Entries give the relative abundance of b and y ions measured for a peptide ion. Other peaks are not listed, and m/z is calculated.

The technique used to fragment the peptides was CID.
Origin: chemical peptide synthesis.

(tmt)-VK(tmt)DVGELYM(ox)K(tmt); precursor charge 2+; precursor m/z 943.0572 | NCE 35
mz 686.497 intensity 25.0 [b2] | mz 801.523 intensity 100.0 [b3] | mz 1084.591 intensity 50.0 [y7] | mz 1086.656 intensity 25.0 [b6] | mz 1199.740 intensity 25.0 [b7]

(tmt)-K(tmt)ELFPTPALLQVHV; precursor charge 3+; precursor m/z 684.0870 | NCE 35
mz 241.640 intensity 1.0 [y4++] | mz 255.145 intensity 13.0 [y2] | mz 354.214 intensity 2.0 [y3] | mz 354.724 intensity 3.0 [y6++] | mz 358.739 intensity 7.0 [b2++] |
mz 415.281 intensity 8.0 [b3++] | mz 438.769 intensity 4.0 [y8++] | mz 482.272 intensity 3.0 [y4] | mz 489.293 intensity 26.0 [y9++] | mz 537.342 intensity 2.0 [b5++] |
mz 587.428 intensity 18.0 [b1] | mz 595.356 intensity 3.0 [y5] | mz 611.353 intensity 5.0 [y11++] | mz 671.910 intensity 21.0 [b8++] | mz 728.452 intensity 44.0 [b9++] |
mz 784.994 intensity 36.0 [b10++] | mz 829.555 intensity 2.0 [b3] | mz 849.024 intensity 100.0 [b11++] | mz 876.530 intensity 12.0 [y8] | mz 898.558 intensity 86.0 [b12++] |
mz 967.087 intensity 5.0 [b13++] | mz 976.623 intensity 10.0 [b4] | mz 977.578 intensity 7.0 [y9] | mz 1074.631 intensity 9.0 [y10] | mz 1174.724 intensity 5.0 [b6] |
mz 1221.699 intensity 1.0 [y11] | mz 1334.783 intensity 2.0 [y12]

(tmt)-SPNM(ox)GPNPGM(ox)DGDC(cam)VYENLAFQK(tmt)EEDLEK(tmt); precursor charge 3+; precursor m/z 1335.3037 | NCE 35
mz 618.402 intensity 46.7 [y3] | mz 675.333 intensity 13.3 [b4] | mz 733.429 intensity 13.3 [y4] | mz 812.453 intensity 13.3 [y9++] | mz 847.972 intensity 13.3 [y10++] |
mz 862.472 intensity 13.3 [y5] | mz 904.514 intensity 13.3 [y11++] | mz 943.451 intensity 33.3 [b7] | mz 961.535 intensity 26.7 [y12++] | mz 991.515 intensity 6.7 [y6] |
mz 1026.057 intensity 13.3 [y13++] | mz 1107.588 intensity 20.0 [y14++] | mz 1237.138 intensity 66.7 [y16++] | mz 1294.651 intensity 13.3 [y17++] | mz 1323.162 intensity 46.7 [y18++] |
mz 1348.772 intensity 6.7 [y7] | mz 1359.587 intensity 40.0 [b11] | mz 1380.676 intensity 13.3 [y19++] | mz 1476.831 intensity 6.7 [y8] | mz 1531.635 intensity 100.0 [b13] |
mz 1571.720 intensity 6.7 [b24++] | mz 1623.899 intensity 13.3 [y9] | mz 1636.241 intensity 6.7 [b25++] | mz 1636.778 intensity 26.7 [y24++] | mz 1665.289 intensity 6.7 [y25++] |
mz 1693.754 intensity 86.7 [b26++] | mz 1694.937 intensity 26.7 [y10] | mz 1814.818 intensity 13.3 [b28++] | mz 1844.354 intensity 26.7 [y28++]

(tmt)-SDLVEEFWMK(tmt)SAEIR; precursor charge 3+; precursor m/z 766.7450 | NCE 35
mz 288.203 intensity 22.0 [y2] | mz 317.202 intensity 2.0 [b1] | mz 417.246 intensity 1.0 [y3] | mz 432.229 intensity 22.0 [b2] | mz 466.790 intensity 2.0 [y6++] |
mz 488.283 intensity 2.0 [y4] | mz 532.310 intensity 3.0 [y7++] | mz 545.313 intensity 9.0 [b3] | mz 575.315 intensity 6.0 [y5] | mz 625.350 intensity 7.0 [y8++] |
mz 644.382 intensity 10.0 [b4] | mz 698.884 intensity 26.0 [y9++] | mz 773.424 intensity 8.0 [b5] | mz 827.927 intensity 8.0 [y11++] | mz 862.460 intensity 18.0 [b10++] |
mz 877.461 intensity 7.0 [y12++] | mz 902.467 intensity 17.0 [b6] | mz 905.976 intensity 6.0 [b11++] | mz 932.573 intensity 10.0 [y6] | mz 934.003 intensity 43.0 [y13++] |
mz 941.495 intensity 12.0 [b12++] | mz 991.516 intensity 15.0 [y14++] | mz 1006.016 intensity 100.0 [b13++] | mz 1049.535 intensity 12.0 [b7] | mz 1062.558 intensity 16.0 [b14++] |
mz 1063.613 intensity 23.0 [y7] | mz 1235.615 intensity 3.0 [b8] | mz 1249.693 intensity 3.0 [y8] | mz 1366.655 intensity 2.0 [b9] | mz 1396.761 intensity 1.0 [y9]

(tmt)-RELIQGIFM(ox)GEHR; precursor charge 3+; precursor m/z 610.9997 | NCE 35
mz 312.178 intensity 100.0 [y2] | mz 435.274 intensity 20.0 [b5++] | mz 463.785 intensity 20.0 [b6++] | mz 498.242 intensity 40.0 [y4] | mz 520.327 intensity 40.0 [b7++] |
mz 593.861 intensity 60.0 [b8++] | mz 602.301 intensity 40.0 [y10++] | mz 760.411 intensity 100.0 [b11++] | mz 792.346 intensity 40.0 [y6] | mz 828.940 intensity 60.0 [b12++]

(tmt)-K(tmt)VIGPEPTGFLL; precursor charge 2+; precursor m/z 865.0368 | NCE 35
mz 541.852 intensity 9.0 [b6++] | mz 587.428 intensity 6.0 [b1] | mz 590.379 intensity 3.0 [b7++] | mz 640.903 intensity 9.0 [b8++] | mz 647.376 intensity 15.0 [y6] |
mz 669.413 intensity 33.0 [b9++] | mz 686.497 intensity 11.0 [b2] | mz 742.948 intensity 80.0 [b10++] | mz 799.581 intensity 100.0 [b3] | mz 930.493 intensity 8.0 [y9] |
mz 1043.577 intensity 4.0 [y10] | mz 1082.697 intensity 28.0 [b6] | mz 1142.646 intensity 1.0 [y11] | mz 1337.819 intensity 1.0 [b9] | mz 1484.888 intensity 1.0 [b10]

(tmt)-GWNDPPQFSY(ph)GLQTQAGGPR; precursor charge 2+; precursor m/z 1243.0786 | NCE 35
mz 473.271 intensity 3.0 [b2] | mz 587.314 intensity 5.0 [b3] | mz 686.358 intensity 3.0 [y7] | mz 702.341 intensity 100.0 [b4] | mz 814.417 intensity 1.0 [y8] |
mz 892.412 intensity 2.0 [y16++] | mz 984.522 intensity 2.0 [y10] | mz 1024.505 intensity 2.0 [b7] | mz 1171.573 intensity 4.0 [b8] | mz 1227.552 intensity 2.0 [y11] |
mz 1314.584 intensity 2.0 [y12] | mz 1461.652 intensity 2.0 [y13] | mz 1589.711 intensity 2.0 [y14] | mz 1686.764 intensity 9.0 [y15] | mz 1783.816 intensity 72.0 [y16]